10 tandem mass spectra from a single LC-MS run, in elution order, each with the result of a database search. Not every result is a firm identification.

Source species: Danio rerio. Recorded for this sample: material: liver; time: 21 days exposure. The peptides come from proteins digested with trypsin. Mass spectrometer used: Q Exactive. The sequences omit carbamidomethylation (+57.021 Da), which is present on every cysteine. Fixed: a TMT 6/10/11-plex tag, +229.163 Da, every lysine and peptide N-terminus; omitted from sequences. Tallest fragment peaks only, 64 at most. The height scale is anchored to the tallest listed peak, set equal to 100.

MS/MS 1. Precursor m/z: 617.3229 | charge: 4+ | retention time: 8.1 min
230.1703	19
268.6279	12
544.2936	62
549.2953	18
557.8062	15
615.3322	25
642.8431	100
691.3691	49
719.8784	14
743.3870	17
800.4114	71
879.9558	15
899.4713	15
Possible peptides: no confident match

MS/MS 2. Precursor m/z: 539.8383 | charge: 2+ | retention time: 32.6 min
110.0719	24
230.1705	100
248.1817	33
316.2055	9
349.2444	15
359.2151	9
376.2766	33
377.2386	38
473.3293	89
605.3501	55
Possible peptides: none found

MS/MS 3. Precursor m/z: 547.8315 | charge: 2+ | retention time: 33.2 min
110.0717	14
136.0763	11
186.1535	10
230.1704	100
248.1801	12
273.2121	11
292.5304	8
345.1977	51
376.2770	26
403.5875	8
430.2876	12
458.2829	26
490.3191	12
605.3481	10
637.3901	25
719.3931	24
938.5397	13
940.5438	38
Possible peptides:
1. FLGLLM[+15.9949]R: 0.30
Peak identities: cleaved tag at 230.1704 | b2 at 490.3191 | y5 at 605.3481

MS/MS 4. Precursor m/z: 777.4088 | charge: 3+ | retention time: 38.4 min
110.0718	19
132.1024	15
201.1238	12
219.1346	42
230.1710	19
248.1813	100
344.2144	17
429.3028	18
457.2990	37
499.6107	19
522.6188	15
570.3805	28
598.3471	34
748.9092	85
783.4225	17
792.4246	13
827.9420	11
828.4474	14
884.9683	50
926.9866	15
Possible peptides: no peptide assigned

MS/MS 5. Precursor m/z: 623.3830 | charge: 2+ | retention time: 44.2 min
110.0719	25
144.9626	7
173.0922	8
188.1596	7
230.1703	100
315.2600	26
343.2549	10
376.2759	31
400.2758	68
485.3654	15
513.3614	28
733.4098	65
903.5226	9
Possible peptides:
1. LGIPMEK: 0.60
Peak identities: cleaved tag at 230.1703 | b2 at 400.2758 | y4 at 733.4098 | y1 at 376.2759 | b3 at 513.3614 | a1 at 315.2600 | a3 at 485.3654 | b1 at 343.2549 | y6 at 903.5226

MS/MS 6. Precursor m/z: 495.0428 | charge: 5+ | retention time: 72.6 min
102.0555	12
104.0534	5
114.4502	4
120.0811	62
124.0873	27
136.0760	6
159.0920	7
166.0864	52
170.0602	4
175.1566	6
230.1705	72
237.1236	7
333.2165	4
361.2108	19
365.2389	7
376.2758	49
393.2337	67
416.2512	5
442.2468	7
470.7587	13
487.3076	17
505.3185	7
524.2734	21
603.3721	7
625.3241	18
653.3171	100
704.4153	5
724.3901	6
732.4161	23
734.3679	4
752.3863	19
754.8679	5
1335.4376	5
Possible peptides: not identified

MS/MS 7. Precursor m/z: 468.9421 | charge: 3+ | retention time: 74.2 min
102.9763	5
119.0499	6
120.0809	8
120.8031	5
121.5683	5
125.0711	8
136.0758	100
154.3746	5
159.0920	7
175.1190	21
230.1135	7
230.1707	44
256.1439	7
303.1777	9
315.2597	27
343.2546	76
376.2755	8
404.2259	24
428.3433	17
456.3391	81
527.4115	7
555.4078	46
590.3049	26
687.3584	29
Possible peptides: unassigned

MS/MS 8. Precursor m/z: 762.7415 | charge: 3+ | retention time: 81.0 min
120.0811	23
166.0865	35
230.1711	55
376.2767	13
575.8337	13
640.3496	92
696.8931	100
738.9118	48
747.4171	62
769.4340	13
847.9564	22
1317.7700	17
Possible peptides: unidentified

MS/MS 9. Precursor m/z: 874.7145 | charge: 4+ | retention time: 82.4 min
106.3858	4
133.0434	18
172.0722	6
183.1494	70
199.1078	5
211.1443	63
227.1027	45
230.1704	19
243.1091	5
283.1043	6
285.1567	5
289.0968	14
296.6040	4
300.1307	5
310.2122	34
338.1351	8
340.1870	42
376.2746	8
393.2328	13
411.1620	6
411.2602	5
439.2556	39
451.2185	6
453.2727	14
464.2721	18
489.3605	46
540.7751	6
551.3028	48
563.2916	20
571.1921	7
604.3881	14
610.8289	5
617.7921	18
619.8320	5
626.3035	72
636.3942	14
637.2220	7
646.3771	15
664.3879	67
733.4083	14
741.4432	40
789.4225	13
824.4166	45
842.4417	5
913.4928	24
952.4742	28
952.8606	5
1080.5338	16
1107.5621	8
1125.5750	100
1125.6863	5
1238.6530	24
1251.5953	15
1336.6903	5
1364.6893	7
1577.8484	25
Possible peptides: no reliable match

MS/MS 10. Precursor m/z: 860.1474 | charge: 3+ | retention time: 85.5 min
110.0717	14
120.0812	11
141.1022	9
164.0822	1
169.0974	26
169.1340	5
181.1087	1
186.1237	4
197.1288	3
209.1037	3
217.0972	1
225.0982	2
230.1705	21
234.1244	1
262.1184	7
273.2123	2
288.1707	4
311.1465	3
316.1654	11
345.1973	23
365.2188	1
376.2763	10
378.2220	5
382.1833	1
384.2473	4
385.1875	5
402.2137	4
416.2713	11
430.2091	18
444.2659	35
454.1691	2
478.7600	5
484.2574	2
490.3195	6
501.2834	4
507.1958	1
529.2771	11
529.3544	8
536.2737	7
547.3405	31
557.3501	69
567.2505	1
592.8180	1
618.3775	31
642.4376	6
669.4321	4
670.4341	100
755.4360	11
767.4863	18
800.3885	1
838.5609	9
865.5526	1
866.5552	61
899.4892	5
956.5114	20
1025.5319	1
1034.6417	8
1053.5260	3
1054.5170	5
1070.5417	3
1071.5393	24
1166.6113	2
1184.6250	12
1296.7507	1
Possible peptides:
1. DVILPVPAFNVINGGSHAGNK at M+1: 0.90
Order not shown by the fragments: P7-A8, F9-N13, G15-S16
Peak identities: b4 at 670.4341 | b3 at 557.3501 | b6 at 866.5552 | b2 at 444.2659 | y3 at 547.3405 | y4 at 618.3775 | int. PA at 169.0974 | b1 at 345.1973 | cleaved tag at 230.1705 | y8 at 956.5114 | int. PAFN at 430.2091 | b5 at 767.4863 | immonium H at 110.0717 | a2 at 416.2713 | y5 at 755.4360 | immonium F at 120.0812 | int. PAF at 316.1654 | int. PAFNV at 529.2771 | y1 at 376.2763 | int. PA-28 at 141.1022 | a6 at 838.5609 | a3 at 529.3544 | b8 at 1034.6417 | int. FN at 262.1184 | y2 at 490.3195 | a4 at 642.4376 | int. PV-28 at 169.1340 | y7 at 899.4892 | y8^2 at 478.7600 | y5^2 at 378.2220 | int. HA at 209.1037 | int. PV at 197.1288 | y9-17 at 1053.5260 | y10-17 at 1166.6113 | int. SH at 225.0982 | int. HA-28 at 181.1087 | int. FN-28 at 234.1244 | int. PVPA at 365.2188